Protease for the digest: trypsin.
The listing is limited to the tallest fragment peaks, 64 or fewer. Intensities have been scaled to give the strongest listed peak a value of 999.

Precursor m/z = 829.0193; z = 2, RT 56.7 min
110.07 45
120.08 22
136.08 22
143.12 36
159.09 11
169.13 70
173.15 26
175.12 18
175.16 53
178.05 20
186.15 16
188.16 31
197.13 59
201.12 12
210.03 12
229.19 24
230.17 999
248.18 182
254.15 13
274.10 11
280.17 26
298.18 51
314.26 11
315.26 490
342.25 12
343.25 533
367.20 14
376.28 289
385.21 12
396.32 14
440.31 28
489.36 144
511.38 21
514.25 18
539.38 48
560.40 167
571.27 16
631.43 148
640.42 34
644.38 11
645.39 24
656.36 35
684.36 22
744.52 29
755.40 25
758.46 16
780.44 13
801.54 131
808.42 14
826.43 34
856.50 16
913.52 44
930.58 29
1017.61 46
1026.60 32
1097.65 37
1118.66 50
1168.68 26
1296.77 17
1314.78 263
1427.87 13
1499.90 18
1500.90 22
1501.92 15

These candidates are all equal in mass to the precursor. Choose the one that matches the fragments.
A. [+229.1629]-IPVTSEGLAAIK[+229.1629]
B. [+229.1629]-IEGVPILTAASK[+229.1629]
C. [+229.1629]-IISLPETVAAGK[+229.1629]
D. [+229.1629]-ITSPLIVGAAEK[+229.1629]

A fits best.

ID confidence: 0.99
What each peak is: 376.28 y1 | 489.36 y2 | 560.40 y3 | 631.43 y4 | 744.52 y5 | 801.54 y6 | 930.58 y7 | 1017.61 y8 | 1118.66 y9 | 1314.78 y11 | 343.25 b1 | 440.31 b2 | 539.38 b3 | 640.42 b4 | 856.50 b6 | 913.52 b7 | 1026.60 b8 | 1097.65 b9 | 1168.68 b10 | 1296.77 y11-H2O | 315.26 a1 | 511.38 a3 | 169.13 internal PV-CO | 197.13 internal PV | 201.12 internal VT | 274.10 internal SEG | 280.17 internal PVT-H2O | 298.18 internal PVT | 385.21 internal PVTS | 514.25 internal PVTSE | 571.27 internal PVTSEG | 230.17 intact tag